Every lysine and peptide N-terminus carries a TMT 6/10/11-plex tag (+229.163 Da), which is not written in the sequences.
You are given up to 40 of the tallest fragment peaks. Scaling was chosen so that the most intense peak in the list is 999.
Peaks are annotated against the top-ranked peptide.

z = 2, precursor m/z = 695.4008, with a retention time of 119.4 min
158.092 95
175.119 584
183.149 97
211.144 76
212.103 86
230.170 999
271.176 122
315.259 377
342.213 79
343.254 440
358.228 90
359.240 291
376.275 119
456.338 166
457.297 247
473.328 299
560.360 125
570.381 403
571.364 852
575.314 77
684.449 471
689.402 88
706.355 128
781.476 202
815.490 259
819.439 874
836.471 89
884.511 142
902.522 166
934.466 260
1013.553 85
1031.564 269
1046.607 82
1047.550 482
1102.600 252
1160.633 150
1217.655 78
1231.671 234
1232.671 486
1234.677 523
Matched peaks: y1-NH3 = 158.09 | y1 = 175.12 | tag ion = 230.17 | y2-NH3 = 271.18 | a1 = 315.26 | y3-NH3 = 342.21 | b1 = 343.25 | y3 = 359.24 | b2 = 456.34 | b3 = 571.36 | y5 = 575.31 | b4 = 684.45 | y6 = 706.36 | b5 = 815.49 | y7 = 819.44 | b6-H2O = 884.51 | b6 = 902.52 | y8 = 934.47 | b7-H2O = 1013.55 | b7 = 1031.56 | y9 = 1047.55 | b8 = 1102.60
Interpretation: ILDIMSEAIR
Conf.: 0.99
Modifications: only the fixed ones; Protein: polyribonucleotide nucleotidyltransferase (PNPase, Q5U1D1); Position in protein: 584-593; Organism: Drosophila melanogaster; Precursor neutral mass: 1388.787 Da

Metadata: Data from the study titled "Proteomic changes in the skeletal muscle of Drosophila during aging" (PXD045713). This sample is of Drosophila melanogaster origin. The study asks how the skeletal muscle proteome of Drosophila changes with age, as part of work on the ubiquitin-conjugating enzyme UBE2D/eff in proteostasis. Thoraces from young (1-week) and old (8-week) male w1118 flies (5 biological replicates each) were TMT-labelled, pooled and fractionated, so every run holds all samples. Protein cleavage by trypsin. MS instrument: Orbitrap Fusion | fragmentation: HCD.